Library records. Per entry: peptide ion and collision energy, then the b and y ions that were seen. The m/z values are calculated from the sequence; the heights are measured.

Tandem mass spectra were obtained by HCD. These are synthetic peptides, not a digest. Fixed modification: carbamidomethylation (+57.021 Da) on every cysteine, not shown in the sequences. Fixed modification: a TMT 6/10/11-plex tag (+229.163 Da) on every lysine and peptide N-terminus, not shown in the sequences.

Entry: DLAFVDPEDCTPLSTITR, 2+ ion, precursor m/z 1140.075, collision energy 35
175.119 60 y(1)
276.167 20 y(2)
345.197 300 b(1)
389.251 20 y(3)
458.281 220 b(2)
490.298 20 y(4)
529.318 350 b(3)
577.330 30 y(5)
676.387 330 b(4)
775.455 150 b(5)
787.467 80 y(7)
888.515 30 y(8)
890.482 709 b(6)
1048.546 270 y(9)
1116.578 20 b(8)
1163.573 80 y(10)
1231.604 60 b(9)
1292.615 20 y(11)
1389.668 999 y(12)
1391.635 20 b(10)
1492.683 30 b(11)
1504.695 120 y(13)
1603.763 70 y(14)
1750.832 70 y(15)
1821.869 40 y(16)
1934.953 20 y(17)

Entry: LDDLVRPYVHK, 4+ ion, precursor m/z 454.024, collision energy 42
257.171 260 y(2)++
306.705 30 y(3)++
343.254 170 b(1)
376.276 999 y(1)
388.237 20 y(4)++
436.763 40 y(5)++
458.281 210 b(2)
471.285 280 b(6)++
513.335 330 y(2)
519.811 90 b(7)++
564.348 40 y(7)++
573.308 509 b(3)
601.343 240 b(8)++
612.403 40 y(3)
620.890 30 y(8)++
650.877 40 b(9)++
678.404 30 y(9)++
686.392 150 b(4)
719.406 20 b(10)++
735.917 40 y(10)++
785.461 60 b(5)

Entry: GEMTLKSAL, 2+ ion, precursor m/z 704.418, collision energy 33
287.192 150 b(1)
416.234 440 b(2)
547.275 200 b(3)
559.836 789 b(6)++
603.352 679 b(7)++
638.870 999 b(8)++
647.429 290 y(4)
760.513 110 y(5)
761.406 230 b(5)
861.561 160 y(6)
992.601 160 y(7)
1118.664 20 b(6)
1121.644 100 y(8)

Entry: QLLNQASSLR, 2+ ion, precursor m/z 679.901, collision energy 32
175.119 859 y(1)
288.203 70 y(2)
358.229 999 b(1)
375.235 60 y(3)
462.267 90 y(4)
471.313 699 b(2)
533.304 140 y(5)
584.397 519 b(3)
661.363 110 y(6)
698.440 320 b(4)
775.406 360 y(7)
826.498 280 b(5)
888.490 500 y(8)
897.536 270 b(6)
984.568 290 b(7)
1001.574 739 y(9)
1071.600 230 b(8)
1184.684 180 b(9)